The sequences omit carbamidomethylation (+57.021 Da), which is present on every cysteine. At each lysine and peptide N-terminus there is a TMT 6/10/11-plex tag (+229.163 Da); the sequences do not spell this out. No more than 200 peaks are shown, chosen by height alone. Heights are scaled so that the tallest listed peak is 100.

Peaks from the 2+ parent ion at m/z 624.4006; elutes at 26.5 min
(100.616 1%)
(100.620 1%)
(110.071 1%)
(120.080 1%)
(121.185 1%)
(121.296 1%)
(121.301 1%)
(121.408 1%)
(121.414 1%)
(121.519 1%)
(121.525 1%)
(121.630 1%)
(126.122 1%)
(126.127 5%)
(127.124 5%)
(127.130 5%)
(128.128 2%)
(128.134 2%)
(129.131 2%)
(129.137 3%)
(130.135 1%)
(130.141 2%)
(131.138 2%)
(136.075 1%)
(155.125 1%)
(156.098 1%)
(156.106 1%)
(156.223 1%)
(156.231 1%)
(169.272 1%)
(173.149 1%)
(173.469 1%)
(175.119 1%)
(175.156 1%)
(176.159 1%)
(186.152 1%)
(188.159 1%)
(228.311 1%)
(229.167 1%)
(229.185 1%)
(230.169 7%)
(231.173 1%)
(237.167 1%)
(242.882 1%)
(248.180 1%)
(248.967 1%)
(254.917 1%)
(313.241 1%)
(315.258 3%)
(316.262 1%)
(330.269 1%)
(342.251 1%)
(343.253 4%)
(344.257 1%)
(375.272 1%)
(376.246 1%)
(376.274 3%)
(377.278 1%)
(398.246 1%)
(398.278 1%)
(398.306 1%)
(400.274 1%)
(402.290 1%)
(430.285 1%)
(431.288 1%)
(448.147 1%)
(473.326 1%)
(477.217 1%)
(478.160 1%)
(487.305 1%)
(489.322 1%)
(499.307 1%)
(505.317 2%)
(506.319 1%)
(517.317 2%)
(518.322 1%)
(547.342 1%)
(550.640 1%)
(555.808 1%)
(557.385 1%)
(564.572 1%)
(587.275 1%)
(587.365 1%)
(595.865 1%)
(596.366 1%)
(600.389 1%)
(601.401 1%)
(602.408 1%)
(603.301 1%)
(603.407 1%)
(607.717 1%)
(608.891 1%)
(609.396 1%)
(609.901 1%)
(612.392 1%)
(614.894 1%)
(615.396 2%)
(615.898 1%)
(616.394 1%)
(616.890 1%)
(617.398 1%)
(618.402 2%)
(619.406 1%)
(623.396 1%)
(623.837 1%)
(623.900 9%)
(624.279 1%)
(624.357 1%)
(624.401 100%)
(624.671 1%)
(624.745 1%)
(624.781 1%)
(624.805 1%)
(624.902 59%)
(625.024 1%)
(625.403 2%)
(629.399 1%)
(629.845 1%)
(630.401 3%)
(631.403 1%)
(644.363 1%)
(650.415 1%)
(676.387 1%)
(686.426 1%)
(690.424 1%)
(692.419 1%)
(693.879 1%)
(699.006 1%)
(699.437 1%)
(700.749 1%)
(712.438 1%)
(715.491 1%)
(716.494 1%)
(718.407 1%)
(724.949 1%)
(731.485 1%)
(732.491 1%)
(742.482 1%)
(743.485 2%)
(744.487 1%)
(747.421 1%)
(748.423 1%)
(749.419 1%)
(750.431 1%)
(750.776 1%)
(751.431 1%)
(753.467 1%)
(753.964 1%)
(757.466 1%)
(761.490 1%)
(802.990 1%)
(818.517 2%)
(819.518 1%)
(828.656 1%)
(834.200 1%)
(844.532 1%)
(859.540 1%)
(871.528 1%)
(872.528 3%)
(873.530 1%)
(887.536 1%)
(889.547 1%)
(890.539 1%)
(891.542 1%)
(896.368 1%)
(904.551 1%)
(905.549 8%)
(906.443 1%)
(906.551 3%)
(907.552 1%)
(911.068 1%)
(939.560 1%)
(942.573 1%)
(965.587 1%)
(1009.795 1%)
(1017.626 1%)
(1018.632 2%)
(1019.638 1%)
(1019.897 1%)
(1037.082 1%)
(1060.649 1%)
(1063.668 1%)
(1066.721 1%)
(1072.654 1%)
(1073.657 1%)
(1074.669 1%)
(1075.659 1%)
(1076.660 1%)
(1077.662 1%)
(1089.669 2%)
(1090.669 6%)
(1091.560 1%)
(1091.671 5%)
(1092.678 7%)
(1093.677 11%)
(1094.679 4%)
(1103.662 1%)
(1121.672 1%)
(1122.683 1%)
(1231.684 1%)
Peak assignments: 126.122 tag reporter, 126.127 tag reporter, 127.124 tag reporter, 127.130 tag reporter, 128.128 tag reporter, 128.134 tag reporter, 129.131 tag reporter, 129.137 tag reporter, 130.135 tag reporter, 130.141 tag reporter, 131.138 tag reporter, 230.169 whole tag, 231.173 whole tag 13C, 315.258 a1, 316.262 a1 13C, 343.253 b1, 344.257 b1 13C, 376.274 y1, 377.278 y1 13C, 402.290 a2, 430.285 b2, 431.288 b2 13C, 487.305 y2-H2O, 489.322 a3, 499.307 b3-H2O, 505.317 y2, 506.319 y2 13C, 517.317 b3, 518.322 b3 13C, 600.389 y3-H2O, 602.408 a4, 603.407 a4 13C, 612.392 b4-H2O, 615.396 precursor-H2O^2+, 615.898 precursor-H2O^2+ 13C, 616.394 precursor-H2O^2+ 13C2, 616.890 precursor-H2O^2+ 13C3, 618.402 y3, 619.406 y3 13C, 624.401 precursor^2+, 630.401 b4, 631.403 b4 13C, 715.491 a5, 716.494 a5 13C, 731.485 y4, 732.491 y4 13C, 743.485 b5, 744.487 b5 13C, 818.517 y5, 819.518 y5 13C, 844.532 a6, 872.528 b6, 873.530 b6 13C, 887.536 y6-H2O, 905.549 y6, 906.551 y6 13C, 907.552 y6 13C2
ID: ISSLLEK
How sure: very high
Not ruled out: none found
Formula: C51[13C]8H104N10[15N]2O16
Theoretical neutral mass: 1246.7902 Da
Error: -2.9 ppm
Share of listed intensity explained: 58%
Cleavages seen: 6 of 6
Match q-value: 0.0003
From protein: Putative curved DNA-binding protein (CTHT_0023380, G0S4S7)
Protein's organism: Chaetomium thermophilum
Measured neutral mass: 1246.787 Da
Stretches of unproven order: none

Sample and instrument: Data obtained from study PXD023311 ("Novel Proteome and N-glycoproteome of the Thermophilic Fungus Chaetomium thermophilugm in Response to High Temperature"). This one is from Thermochaetoides thermophila. Protein digestion was performed with trypsin. Run on Q Exactive Plus, fragmented with HCD.